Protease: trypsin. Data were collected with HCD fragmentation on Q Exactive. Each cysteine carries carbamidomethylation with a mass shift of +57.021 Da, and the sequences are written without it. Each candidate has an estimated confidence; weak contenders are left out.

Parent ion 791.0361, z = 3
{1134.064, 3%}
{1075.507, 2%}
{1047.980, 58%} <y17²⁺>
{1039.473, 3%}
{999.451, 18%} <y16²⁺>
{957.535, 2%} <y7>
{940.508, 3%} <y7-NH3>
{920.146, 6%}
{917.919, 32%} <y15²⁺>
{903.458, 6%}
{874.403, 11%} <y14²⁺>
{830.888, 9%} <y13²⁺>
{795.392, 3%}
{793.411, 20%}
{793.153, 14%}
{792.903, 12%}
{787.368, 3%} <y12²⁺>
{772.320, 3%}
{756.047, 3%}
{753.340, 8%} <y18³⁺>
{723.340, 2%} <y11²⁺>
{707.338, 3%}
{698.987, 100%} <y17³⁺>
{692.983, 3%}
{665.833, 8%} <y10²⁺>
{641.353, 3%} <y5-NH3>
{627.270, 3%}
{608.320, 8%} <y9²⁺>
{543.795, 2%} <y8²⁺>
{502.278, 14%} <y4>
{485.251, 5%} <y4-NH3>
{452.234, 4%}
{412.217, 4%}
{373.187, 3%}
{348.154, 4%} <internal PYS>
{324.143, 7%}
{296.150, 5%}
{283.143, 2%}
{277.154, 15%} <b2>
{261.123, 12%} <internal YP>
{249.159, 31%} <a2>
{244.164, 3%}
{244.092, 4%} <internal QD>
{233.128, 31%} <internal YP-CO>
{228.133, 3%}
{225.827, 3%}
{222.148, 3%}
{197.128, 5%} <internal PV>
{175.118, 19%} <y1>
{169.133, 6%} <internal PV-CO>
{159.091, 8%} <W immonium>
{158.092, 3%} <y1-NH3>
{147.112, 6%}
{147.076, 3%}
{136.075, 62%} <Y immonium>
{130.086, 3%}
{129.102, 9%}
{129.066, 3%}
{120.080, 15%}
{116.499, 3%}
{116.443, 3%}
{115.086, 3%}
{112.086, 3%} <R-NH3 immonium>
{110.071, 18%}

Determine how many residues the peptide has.
Peptide length = 19 residues.

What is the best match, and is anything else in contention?
IYPYSSSQDDEEWLRPVMR (0.99)